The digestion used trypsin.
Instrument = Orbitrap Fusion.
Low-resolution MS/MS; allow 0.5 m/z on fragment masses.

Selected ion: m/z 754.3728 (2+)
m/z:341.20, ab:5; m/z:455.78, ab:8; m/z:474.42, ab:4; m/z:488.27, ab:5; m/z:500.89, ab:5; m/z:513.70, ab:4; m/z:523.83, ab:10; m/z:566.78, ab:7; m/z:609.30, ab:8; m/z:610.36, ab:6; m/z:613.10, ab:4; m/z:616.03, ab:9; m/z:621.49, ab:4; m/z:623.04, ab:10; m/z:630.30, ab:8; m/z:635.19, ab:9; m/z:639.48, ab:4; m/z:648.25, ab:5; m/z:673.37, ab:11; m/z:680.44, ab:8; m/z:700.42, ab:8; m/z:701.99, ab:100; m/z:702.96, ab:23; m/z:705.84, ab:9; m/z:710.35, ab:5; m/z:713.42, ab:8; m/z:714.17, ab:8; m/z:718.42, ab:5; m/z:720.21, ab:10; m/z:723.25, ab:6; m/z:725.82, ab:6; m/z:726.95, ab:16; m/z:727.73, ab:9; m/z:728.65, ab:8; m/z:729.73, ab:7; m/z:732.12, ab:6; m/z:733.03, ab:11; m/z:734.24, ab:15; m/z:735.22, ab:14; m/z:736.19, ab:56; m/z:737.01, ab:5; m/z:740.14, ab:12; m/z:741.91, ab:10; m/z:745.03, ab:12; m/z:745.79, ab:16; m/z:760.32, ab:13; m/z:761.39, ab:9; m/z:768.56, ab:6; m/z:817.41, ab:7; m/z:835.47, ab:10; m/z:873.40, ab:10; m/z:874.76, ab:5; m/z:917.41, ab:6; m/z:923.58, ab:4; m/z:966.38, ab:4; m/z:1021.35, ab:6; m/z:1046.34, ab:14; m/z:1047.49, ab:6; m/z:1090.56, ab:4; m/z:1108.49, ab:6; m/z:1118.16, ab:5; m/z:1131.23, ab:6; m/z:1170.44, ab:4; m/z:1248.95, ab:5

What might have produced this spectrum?
FTQEEISGQNQVK
ID confidence: high

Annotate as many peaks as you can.
ion	m/z
y7	760.32
y6	673.37
y8	873.40
b5	635.19
y11²⁺	630.30
b7-H2O	817.41
y4	488.27

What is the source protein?
PUA domain-containing protein (KP509_10G050300, A0A8T2U4R0), residues 5 to 17.

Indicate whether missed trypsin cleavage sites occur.
Zero missed sites.

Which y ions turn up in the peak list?
y4, y6, y7, y8 and y11.